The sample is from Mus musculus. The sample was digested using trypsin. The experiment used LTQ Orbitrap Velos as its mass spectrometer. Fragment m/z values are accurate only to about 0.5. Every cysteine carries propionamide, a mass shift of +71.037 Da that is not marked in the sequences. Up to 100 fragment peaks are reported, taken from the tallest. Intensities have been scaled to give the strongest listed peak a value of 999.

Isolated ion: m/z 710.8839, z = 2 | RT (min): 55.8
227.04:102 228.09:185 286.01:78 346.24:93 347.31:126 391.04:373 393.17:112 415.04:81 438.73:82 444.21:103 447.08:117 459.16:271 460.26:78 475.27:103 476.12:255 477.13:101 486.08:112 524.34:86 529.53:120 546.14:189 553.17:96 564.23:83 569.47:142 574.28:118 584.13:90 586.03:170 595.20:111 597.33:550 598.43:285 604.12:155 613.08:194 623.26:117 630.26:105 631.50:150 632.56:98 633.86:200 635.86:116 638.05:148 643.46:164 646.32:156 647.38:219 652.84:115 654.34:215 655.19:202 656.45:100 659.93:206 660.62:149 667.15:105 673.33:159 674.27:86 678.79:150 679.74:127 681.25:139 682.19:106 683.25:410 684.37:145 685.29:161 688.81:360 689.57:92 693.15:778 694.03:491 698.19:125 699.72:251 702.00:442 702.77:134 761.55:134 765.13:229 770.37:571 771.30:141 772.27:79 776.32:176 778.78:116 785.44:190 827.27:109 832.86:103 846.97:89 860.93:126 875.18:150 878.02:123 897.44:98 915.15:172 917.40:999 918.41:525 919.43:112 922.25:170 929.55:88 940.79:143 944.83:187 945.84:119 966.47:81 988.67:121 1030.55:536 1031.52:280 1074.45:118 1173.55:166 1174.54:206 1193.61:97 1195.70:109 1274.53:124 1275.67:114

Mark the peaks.
228.09 -> b2, 347.31 -> y3, 391.04 -> b3, 475.27 -> y4, 476.12 -> a4, 486.08 -> b4-H2O, 546.14 -> y5, 597.33 -> y10^2+, 623.26 -> a5, 683.25 -> y6, 684.37 -> y6 13C, 702.00 -> p-H2O^2+, 770.37 -> y7, 771.30 -> y7 13C, 917.40 -> y8, 918.41 -> y8 13C, 1030.55 -> y9, 1031.52 -> y9 13C, 1074.45 -> b9, 1173.55 -> b10, 1193.61 -> y10, 1274.53 -> b11, 1275.67 -> b11 13C

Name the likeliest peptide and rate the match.
  LNYIFSHAQVTK, confident

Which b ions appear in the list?
b2, b3, b9, b10 and b11.

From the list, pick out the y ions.
y3, y4, y5, y6, y7, y8, y9 and y10.

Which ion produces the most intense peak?
Identity of m/z 917.40: y8 - the last 8 residues (FSHAQVTK), charge 1+.

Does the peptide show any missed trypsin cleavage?
Zero missed sites.